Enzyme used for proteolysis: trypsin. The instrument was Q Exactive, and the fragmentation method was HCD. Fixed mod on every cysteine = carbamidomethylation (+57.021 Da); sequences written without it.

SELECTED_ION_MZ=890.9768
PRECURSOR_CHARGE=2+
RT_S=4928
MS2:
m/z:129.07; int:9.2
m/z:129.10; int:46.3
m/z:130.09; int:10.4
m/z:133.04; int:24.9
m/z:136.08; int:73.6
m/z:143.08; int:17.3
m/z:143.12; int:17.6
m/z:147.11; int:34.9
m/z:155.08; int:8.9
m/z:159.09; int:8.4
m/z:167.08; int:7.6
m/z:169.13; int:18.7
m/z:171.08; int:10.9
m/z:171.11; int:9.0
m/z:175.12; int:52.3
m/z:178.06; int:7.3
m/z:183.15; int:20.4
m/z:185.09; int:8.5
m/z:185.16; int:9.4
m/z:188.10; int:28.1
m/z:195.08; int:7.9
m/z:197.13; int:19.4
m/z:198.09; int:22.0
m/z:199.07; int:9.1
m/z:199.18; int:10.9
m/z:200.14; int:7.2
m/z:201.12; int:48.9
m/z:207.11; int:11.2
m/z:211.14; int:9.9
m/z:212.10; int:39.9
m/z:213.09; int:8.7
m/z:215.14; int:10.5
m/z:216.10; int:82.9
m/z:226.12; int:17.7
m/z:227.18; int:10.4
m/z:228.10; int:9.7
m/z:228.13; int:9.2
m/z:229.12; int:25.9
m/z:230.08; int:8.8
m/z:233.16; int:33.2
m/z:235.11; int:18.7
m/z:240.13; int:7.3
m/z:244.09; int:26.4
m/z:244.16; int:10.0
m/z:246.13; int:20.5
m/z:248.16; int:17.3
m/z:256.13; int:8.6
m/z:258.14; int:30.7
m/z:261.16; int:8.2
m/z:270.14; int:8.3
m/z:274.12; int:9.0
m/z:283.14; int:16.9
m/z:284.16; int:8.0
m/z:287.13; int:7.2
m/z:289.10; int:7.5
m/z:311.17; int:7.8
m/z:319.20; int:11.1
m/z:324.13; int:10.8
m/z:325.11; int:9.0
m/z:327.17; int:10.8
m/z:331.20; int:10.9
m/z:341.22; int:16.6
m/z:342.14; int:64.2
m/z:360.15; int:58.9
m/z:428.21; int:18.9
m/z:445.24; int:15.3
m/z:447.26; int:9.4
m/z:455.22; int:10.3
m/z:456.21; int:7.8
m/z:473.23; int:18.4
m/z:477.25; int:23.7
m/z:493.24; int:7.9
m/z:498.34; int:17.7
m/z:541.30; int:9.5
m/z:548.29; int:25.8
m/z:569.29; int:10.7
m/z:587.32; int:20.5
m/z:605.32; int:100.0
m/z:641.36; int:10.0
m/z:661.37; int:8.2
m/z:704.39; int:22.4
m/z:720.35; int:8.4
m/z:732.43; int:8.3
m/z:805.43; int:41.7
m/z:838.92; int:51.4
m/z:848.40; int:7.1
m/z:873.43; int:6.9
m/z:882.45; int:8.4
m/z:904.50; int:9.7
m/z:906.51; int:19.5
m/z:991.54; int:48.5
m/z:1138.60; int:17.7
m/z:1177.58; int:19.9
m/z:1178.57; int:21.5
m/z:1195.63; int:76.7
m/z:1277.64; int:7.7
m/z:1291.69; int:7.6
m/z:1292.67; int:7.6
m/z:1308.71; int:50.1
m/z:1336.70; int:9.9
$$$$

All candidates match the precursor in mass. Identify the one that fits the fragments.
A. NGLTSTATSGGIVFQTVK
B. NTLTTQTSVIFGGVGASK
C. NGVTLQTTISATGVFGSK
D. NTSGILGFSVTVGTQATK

The answer is D.

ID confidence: 99%
Interpreted peaks:
- y1-18, 129.10
- y1-17, 130.09
- internal GI-28, 143.12
- y1, 147.11
- internal GI, 171.11
- a2, 188.10
- b2-18, 198.09
- b2-17, 199.07
- internal IL-28, 199.18
- internal VT, 201.12
- internal FS-28, 207.11
- b2, 216.10
- internal IL, 227.18
- internal FS, 235.11
- internal SGI-18, 240.13
- y2, 248.16
- internal SGI, 258.14
- internal GTQ, 287.13
- y3, 319.20
- internal GILG, 341.22
- b4-18, 342.14
- b4, 360.15
- a5, 445.24
- y4, 447.26
- b5-18, 455.22
- b5-17, 456.21
- b5, 473.23
- y5, 548.29
- b6-17, 569.29
- y6-18, 587.32
- y6, 605.32
- y7, 704.39
- y8, 805.43
- p-17^2, 882.45
- y9, 904.50
- y10, 991.54
- y11, 1138.60
- y12, 1195.63
- y13-17, 1291.69
- y13, 1308.71